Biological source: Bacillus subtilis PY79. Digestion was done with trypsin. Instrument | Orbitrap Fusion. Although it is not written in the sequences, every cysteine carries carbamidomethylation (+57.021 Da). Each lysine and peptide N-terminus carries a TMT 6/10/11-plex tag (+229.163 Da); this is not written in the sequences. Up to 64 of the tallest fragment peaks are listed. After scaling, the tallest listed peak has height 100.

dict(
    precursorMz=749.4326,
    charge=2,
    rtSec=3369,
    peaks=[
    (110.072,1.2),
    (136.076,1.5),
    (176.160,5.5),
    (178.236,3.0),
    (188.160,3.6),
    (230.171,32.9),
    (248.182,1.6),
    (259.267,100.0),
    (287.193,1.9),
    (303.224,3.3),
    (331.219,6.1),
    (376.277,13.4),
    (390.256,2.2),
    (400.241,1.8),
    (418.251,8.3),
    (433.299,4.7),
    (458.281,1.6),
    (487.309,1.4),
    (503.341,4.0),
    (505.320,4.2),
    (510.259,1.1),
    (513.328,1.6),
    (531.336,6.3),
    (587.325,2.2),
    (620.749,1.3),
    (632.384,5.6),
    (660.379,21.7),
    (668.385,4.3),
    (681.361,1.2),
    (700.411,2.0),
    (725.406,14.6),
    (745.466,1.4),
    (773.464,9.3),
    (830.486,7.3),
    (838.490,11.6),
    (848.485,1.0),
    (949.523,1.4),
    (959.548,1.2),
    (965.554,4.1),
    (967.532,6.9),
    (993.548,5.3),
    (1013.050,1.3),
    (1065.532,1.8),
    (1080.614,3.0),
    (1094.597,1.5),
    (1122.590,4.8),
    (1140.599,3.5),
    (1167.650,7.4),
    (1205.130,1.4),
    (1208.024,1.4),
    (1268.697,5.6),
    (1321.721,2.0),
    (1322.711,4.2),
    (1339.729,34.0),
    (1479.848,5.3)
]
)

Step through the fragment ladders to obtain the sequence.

The precursor has m/z 749.4326 and charge 2+, which gives a neutral mass of 1496.851 Da.

y ladder (C-terminus first), start = water + proton (19.018):
y1 376.277: +357.259 = K(+229.16)
y2 505.320: +129.043 = E
y3 668.385: +163.065 = Y
y4 725.406: +57.021 = G
y5 838.490: +113.084 = L/I
y6 967.532: +129.042 = E
y7 1080.614: +113.082 = L/I
y8 1167.650: +87.036 = S
Going from the last y ion to the whole peptide (MH+): 330.21 = T with the terminal +229.16

For the b series, read from the N-terminus and start from a proton (1.007):
b1 331.219: +330.212 = T with the terminal +229.16
b2 418.251: +87.032 = S
b3 531.336: +113.085 = L/I
b4 660.379: +129.043 = E
b5 773.464: +113.085 = L/I
b6 830.486: +57.022 = G
b7 993.548: +163.062 = Y
b8 1122.590: +129.042 = E
Remaining mass between the last b ion and MH+ - H2O: 357.26 = K(+229.16)

TSLELGYEK is the matched peptide, and its calculated mass is 1496.849 Da. The ladders do not distinguish L from I.

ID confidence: very strong
Assigned peaks:
- 376.277: y1
- 505.320: y2
- 668.385: y3
- 725.406: y4
- 838.490: y5
- 967.532: y6
- 1080.614: y7
- 1167.650: y8
- 331.219: b1
- 418.251: b2
- 531.336: b3
- 660.379: b4
- 773.464: b5
- 830.486: b6
- 993.548: b7
- 1122.590: b8
- 487.309: y2-H2O
- 949.523: y6-H2O
- 400.241: b2-H2O
- 513.328: b3-H2O
- 303.224: a1
- 390.256: a2
- 503.341: a3
- 632.384: a4
- 745.466: a5
- 965.554: a7
- 1094.597: a8
- 136.076: Imm-Y
- 230.171: intact tag